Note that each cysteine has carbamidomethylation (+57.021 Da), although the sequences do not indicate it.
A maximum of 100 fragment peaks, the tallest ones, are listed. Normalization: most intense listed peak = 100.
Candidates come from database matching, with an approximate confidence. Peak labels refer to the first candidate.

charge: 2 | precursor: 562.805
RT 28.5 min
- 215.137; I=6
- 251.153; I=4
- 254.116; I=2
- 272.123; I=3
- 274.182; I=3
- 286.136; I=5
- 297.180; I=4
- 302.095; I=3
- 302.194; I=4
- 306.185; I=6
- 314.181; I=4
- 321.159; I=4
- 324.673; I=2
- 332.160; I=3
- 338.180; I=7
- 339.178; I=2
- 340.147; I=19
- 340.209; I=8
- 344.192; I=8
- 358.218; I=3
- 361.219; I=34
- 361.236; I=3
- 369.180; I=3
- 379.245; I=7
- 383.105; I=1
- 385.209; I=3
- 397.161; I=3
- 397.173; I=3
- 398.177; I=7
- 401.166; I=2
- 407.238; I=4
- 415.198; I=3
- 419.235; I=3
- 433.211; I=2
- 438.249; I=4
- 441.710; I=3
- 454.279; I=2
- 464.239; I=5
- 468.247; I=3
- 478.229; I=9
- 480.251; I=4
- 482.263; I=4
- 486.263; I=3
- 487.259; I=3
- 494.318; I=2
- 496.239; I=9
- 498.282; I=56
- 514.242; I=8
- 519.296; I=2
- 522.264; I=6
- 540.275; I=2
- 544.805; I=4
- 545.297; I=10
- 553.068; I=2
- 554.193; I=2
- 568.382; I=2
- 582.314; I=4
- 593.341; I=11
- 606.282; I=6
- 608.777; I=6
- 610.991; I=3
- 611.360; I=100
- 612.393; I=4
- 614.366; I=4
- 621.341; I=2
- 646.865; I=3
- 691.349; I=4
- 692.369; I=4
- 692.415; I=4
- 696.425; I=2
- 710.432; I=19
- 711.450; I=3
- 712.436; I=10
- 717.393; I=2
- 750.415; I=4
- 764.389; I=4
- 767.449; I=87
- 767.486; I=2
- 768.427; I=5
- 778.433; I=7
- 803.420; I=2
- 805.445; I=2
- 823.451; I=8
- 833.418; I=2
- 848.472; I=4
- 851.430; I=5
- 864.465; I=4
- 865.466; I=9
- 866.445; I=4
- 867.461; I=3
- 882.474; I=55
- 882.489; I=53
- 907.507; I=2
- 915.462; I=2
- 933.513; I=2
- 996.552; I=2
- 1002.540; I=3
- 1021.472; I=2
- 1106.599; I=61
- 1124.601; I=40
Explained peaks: {"215.14": "a2", "272.12": "internal DGV", "274.18": "y2", "297.18": "y5-18(2+)", "306.19": "y5(2+)", "338.18": "internal LHS", "340.15": "b3-18", "344.19": "y3-17", "361.22": "y3", "385.21": "internal LDGV", "397.17": "b4-18", "407.24": "internal GVLH", "496.24": "b5-18", "498.28": "y4", "514.24": "b5", "593.34": "y5-18", "611.36": "y5", "692.42": "y6-18", "710.43": "y6", "750.42": "y7-17", "764.39": "b7", "767.45": "y7", "833.42": "b8-18", "851.43": "b8", "864.47": "y8-18", "865.47": "y8-17", "882.47": "y8", "1124.60": "p"}
Ranking:
- ELDGVLHSVR (prob. 99%)
Mods: none
Chemical formula: C48H81N15O16
Theoretical neutral mass: 1123.5986 Da
Share of listed intensity explained: 58%
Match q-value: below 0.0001
Protein's organism: Caulobacter vibrioides
Precursor neutral mass: 1123.595 Da

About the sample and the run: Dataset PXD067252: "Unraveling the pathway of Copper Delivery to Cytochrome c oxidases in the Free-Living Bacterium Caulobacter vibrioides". Origin (species): Caulobacter vibrioides NA1000. Experimental condition: strain: NA1000; material: whole cells. enzyme=trypsin. What were the spectra measured on? timsTOF Pro.